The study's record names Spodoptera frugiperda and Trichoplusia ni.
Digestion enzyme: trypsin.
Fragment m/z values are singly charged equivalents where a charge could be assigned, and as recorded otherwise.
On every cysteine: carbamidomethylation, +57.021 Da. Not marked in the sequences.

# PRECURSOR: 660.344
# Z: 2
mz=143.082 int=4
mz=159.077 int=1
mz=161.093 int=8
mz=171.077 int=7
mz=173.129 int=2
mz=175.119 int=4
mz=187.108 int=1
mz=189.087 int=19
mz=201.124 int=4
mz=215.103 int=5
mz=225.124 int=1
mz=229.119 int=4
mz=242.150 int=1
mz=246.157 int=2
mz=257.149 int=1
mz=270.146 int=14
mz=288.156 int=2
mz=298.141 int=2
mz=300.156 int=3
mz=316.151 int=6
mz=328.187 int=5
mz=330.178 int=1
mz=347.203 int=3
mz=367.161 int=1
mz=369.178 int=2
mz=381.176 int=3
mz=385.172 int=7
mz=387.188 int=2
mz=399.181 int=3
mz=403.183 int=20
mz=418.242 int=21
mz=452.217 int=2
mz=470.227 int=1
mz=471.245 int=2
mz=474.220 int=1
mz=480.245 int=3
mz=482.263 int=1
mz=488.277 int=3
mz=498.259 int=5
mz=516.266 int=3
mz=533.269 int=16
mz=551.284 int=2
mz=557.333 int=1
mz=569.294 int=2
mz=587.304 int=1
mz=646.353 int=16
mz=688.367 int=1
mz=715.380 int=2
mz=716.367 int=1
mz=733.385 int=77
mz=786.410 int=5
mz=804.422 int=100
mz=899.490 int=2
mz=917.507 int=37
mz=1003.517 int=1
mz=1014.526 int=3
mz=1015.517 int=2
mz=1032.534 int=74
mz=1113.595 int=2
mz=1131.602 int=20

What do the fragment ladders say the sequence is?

Precursor (2+) at m/z 660.344: neutral mass 1318.673 Da.

y-ion ladder, read starting at the C-terminus, from H2O plus a proton (19.018):
y1 175.119: +156.101 = R
y2 246.157: +71.038 = A
y3 347.203: +101.046 = T
y4 418.242: +71.039 = A
y5 533.269: +115.027 = D
y6 646.353: +113.084 = L/I
y7 733.385: +87.032 = S
y8 804.422: +71.037 = A
y9 917.507: +113.085 = L/I
y10 1032.534: +115.027 = D
y11 1131.602: +99.068 = V
From the last y ion to the whole peptide (MH+): 188.08 = a gap (could be G + M, or S + T, in either order)

Stepping through the b ions from the N-terminus, beginning from a proton (1.007):
b2 189.087: +188.080 = a gap (could be G + M, or S + T, in either order)
b3 288.156: +99.069 = V
b4 403.183: +115.027 = D
b5 516.266: +113.083 = L/I
b6 587.304: +71.038 = A

Putting the steps together: <188.080>VDLASLDATAR. This is not a full sequence. Read L as L or I.

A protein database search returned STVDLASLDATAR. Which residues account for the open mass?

- ST: calculated 188.080, observed 188.080
Total: 1318.673 Da calculated, 1318.673 Da from the precursor.

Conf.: confident
What each peak is:
* 159.077 = int(AS)
* 161.093 = a2
* 171.077 = b2-H2O
* 173.129 = int(TV-CO)
* 175.119 = y1
* 187.108 = int(VD-CO)
* 189.087 = b2
* 201.124 = int(TV)
* 215.103 = int(VD)
* 229.119 = int(DL)
* 246.157 = y2
* 270.146 = b3-H2O
* 288.156 = b3
* 298.141 = int(TVD-H2O)
* 300.156 = int(DLA)
* 316.151 = int(TVD)
* 328.187 = int(VDL)
* 330.178 = y3-NH3
* 347.203 = y3
* 385.172 = b4-H2O
* 387.188 = int(DLAS)
* 403.183 = b4
* 418.242 = y4
* 498.259 = b5-H2O
* 516.266 = b5
* 533.269 = y5
* 569.294 = b6-H2O
* 587.304 = b6
* 646.353 = y6
* 715.380 = y7-H2O
* 733.385 = y7
* 786.410 = y8-H2O
* 804.422 = y8
* 899.490 = y9-H2O
* 917.507 = y9
* 1014.526 = y10-H2O
* 1015.517 = y10-NH3
* 1032.534 = y10
* 1113.595 = y11-H2O
* 1131.602 = y11